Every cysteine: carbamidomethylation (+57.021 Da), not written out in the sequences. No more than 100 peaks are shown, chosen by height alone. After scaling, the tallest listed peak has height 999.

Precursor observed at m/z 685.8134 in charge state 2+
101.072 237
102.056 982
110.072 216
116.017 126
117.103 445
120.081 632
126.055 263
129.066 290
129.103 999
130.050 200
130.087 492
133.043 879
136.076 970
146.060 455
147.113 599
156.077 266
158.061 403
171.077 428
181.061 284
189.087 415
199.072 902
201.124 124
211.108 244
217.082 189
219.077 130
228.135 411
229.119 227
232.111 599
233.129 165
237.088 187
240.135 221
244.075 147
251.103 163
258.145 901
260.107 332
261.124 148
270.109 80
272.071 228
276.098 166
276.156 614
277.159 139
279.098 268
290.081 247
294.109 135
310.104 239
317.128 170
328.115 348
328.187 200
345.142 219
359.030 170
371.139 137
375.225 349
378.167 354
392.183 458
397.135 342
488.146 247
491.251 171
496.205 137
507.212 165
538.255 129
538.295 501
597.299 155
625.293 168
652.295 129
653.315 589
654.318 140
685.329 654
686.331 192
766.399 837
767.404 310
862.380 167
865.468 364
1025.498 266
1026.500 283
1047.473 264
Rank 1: ESECVIDYVEK (0.99)
Molecular formula: C58H91N13O23S
Matched intensity: 52%
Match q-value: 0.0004
Protein: 10-formyltetrahydrofolate dehydrogenase (ALDH1L1, H9H007)
Residues: 413-423
Species: Equus caballus
Marked peaks:
a1: 102.056
y1-H2O: 129.103
y1-NH3: 130.087
imm C(cam): 133.043
imm Y: 136.076
y1: 147.113
a2: 189.087
b2-H2O: 199.072
b2: 217.082
y2-H2O: 258.145
y2: 276.156
y2 iso1: 277.159
b3-H2O: 328.115
int VID: 328.187
y3: 375.225
int DYV: 378.167
int IDY: 392.183
b4-H2O: 488.146
int VIDY: 491.251
int DYVE: 507.212
y5: 653.315
y5 iso1: 654.318
y6: 766.399
y6 iso1: 767.404
y7: 865.468
y8: 1025.498
y8 iso1: 1026.500

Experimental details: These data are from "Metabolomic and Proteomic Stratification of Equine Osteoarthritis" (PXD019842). Taxonomy: Equus caballus. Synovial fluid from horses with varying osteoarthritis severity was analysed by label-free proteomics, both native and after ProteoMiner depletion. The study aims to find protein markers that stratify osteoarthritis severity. Conditions of this sample: material: synovial fluid; extract: ProteoMiner depleted. Digest: trypsin. The spectra were recorded on Q Exactive.